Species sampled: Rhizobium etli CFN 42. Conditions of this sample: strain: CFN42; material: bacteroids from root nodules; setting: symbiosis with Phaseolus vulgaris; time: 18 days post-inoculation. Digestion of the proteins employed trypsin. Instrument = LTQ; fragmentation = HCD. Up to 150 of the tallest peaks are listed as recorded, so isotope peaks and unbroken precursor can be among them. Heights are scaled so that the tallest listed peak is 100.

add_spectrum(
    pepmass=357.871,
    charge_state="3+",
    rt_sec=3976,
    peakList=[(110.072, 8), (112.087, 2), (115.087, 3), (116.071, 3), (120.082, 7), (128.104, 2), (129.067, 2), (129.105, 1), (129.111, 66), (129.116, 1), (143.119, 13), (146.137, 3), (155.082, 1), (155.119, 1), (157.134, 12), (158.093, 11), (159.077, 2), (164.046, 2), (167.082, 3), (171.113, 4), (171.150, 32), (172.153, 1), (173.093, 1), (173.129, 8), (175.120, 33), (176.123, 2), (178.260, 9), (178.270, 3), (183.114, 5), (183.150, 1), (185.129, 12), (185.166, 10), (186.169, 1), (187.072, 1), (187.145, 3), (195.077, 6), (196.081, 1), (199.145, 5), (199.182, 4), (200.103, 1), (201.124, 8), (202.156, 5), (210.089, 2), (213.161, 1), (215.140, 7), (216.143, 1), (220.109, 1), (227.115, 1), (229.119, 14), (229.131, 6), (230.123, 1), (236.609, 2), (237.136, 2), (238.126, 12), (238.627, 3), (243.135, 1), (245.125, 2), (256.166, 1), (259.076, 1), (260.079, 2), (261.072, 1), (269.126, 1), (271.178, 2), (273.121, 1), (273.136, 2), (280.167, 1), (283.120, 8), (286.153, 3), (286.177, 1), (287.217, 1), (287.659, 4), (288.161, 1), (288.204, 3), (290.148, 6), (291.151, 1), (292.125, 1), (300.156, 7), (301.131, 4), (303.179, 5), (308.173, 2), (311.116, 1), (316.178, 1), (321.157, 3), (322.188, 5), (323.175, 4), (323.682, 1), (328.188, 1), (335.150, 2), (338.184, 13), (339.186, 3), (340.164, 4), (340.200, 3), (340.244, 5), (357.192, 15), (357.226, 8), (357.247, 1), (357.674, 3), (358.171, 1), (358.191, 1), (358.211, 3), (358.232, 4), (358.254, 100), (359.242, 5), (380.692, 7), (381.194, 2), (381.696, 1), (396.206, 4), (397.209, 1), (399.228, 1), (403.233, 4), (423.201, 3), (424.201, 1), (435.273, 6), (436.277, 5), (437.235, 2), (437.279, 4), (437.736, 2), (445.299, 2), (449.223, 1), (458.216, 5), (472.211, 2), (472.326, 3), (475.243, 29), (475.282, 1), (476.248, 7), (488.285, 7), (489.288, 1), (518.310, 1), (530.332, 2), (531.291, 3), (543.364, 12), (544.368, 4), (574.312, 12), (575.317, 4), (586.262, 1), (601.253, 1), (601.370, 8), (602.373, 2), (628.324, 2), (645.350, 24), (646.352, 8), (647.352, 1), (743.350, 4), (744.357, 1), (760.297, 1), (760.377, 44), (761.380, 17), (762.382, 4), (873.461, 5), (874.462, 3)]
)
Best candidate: VVLDAVHYR (0.99)
Modifications: none
Formula: C49H78N14O13
Bond coverage: 7 of 8
Source protein: Polysaccharide ABC transporter, ATP-binding protein (wzt, Q2KC68)
Position in protein: 340-348
Assignments: 110.072 H immonium, 112.087 R-17 immonium, 129.116 R immonium, 143.119 AV-28 internal, 158.093 y1-17, 159.077 DA-28 internal, 171.113 AV internal, 171.150 a2, 172.153 a2 iso1, 175.120 y1, 176.123 y1 iso1, 185.166 VL-28 internal, 186.169 VL-28 internal iso1, 187.072 DA internal, 199.145 b2, 201.124 LD-28 internal, 213.161 VL internal, 229.119 LD internal, 230.123 LD internal iso1, 237.136 VH internal, 238.126 y3(2+), 238.627 y3(2+) iso1, 273.136 HY-28 internal, 287.659 y4(2+), 288.161 y4(2+) iso1, 300.156 LDA internal, 301.131 HY internal, 308.173 AVH internal, 321.157 y2-17, 323.175 y5(2+), 328.188 VLD internal, 338.184 y2, 339.186 y2 iso1, 380.692 y6(2+), 381.194 y6(2+) iso1, 381.696 y6(2+) iso2, 399.228 VLDA internal, 423.201 DAVH internal, 424.201 DAVH internal iso1, 437.235 y7(2+), 437.736 y7(2+) iso1, 458.216 y3-17, 475.243 y3, 476.248 y3 iso1, 574.312 y4, 575.317 y4 iso1, 628.324 y5-17, 645.350 y5, 646.352 y5 iso1, 647.352 y5 iso2, 743.350 y6-17, 744.357 y6-17 iso1, 760.377 y6, 761.380 y6 iso1, 762.382 y6 iso2, 873.461 y7, 874.462 y7 iso1